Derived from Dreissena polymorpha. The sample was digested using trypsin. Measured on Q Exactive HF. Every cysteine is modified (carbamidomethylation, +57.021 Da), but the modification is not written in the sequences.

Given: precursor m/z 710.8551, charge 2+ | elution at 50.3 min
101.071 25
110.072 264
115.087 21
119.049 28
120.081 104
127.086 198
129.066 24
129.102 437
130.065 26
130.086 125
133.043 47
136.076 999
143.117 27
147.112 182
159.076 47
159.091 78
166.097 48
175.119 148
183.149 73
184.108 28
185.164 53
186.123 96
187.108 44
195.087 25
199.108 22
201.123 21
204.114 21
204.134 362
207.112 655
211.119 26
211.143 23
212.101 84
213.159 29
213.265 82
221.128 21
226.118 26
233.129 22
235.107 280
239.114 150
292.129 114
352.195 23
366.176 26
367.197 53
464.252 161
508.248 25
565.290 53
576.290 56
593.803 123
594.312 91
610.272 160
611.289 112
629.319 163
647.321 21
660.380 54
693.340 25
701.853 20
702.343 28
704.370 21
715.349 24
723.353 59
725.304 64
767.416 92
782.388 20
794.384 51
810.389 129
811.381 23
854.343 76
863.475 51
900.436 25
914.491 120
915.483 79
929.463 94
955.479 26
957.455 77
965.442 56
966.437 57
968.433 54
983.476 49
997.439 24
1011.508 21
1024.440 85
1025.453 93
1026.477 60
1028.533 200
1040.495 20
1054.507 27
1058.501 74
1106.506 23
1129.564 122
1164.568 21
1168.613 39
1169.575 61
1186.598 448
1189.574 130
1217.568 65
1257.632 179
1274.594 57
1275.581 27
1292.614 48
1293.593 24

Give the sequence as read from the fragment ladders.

The precursor ion at m/z 710.8551 carries charge 2+, so its neutral mass is 1419.696 Da.

y series (read from the C-terminus; start 19.018, water plus a proton):
y1 147.112: +128.094 = K
y2 204.134: +57.022 = G
y3 367.197: +163.063 = Y
y4 464.252: +97.055 = P
y6 767.416: +303.164 = a gap that could be F + R
y7 914.491: +147.075 = F
y8 1028.533: +114.042 = N
y9 1129.564: +101.031 = T
y10 1186.598: +57.034 = G
y11 1257.632: +71.034 = A
Subtract the last y ion from the whole peptide (MH+): 163.07 = Y

Reading the b ions from the N-terminus, with a proton (1.007) as the start:
b2 235.107: +234.100 = a gap that could be A + Y, or F + S, or H + P
b3 292.129: +57.022 = G
b(n) 810.389: +518.260 = a stretch that the mass alone does not identify
b(n) 957.455: +147.066 = F
b(n) 1054.507: +97.052 = P
b(n) 1217.568: +163.061 = Y
b(n) 1274.594: +57.026 = G
From the last b ion to the whole peptide (MH+ - H2O): 128.10 = K

From b 810.389, y 767.416 and the neutral mass: 156.09 = R

YAGTNFRFPYGK matches; calculated mass 1419.694 Da.

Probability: 0.99
Identified fragments: 101.071 [internal AG-CO], 120.081 [imm F], 129.066 [internal AG], 129.102 [y1-H2O], 130.086 [y1-NH3], 136.076 [imm Y], 147.112 [y1], 159.076 [internal GT], 186.123 [y2-H2O], 187.108 [y2-NH3], 204.134 [y2], 207.112 [a2], 235.107 [b2], 292.129 [b3], 367.197 [y3], 464.252 [y4], 565.290 [y9(2+)], 593.803 [y10(2+)], 629.319 [y11(2+)], 701.853 [precursor-H2O(2+)], 702.343 [precursor-NH3(2+)], 767.416 [y6], 782.388 [a7], 810.389 [b7], 914.491 [y7], 929.463 [a8], 957.455 [b8], 1011.508 [y8-NH3], 1028.533 [y8], 1054.507 [b9], 1129.564 [y9], 1169.575 [y10-NH3], 1186.598 [y10], 1189.574 [a10], 1217.568 [b10], 1257.632 [y11], 1274.594 [b11]